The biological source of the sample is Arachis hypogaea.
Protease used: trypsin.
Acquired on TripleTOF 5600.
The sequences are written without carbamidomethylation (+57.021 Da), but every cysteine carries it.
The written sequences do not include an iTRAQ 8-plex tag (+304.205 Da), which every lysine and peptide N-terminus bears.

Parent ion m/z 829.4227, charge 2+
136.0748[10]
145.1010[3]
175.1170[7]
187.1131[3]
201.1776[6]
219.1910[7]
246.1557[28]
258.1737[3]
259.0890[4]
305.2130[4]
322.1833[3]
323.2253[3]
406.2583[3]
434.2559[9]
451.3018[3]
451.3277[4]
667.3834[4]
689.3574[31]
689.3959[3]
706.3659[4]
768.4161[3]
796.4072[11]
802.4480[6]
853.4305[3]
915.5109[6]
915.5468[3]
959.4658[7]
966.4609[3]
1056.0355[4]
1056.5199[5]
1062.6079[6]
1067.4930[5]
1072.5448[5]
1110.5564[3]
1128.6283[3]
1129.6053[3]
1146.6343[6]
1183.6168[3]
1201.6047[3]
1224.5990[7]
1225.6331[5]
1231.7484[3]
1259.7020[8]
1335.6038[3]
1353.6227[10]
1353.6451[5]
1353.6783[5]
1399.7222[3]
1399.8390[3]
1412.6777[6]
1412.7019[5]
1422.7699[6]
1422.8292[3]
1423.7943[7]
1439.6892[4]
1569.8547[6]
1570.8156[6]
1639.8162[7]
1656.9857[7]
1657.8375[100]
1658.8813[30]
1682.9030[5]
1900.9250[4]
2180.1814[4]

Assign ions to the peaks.
y_1 (175.1170), y_2 (246.1557), y_10 (1110.5564), y_11 (1224.5990), b_1 (434.2559), b_4 (706.3659), b_5 (853.4305), b_10 (1412.7019), b_6-H2O (966.4609), a_1 (406.2583), precursor (1657.8375), whole tag (305.2130)

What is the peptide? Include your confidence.
1. ENSAFMSILDAR | almost certain, 99%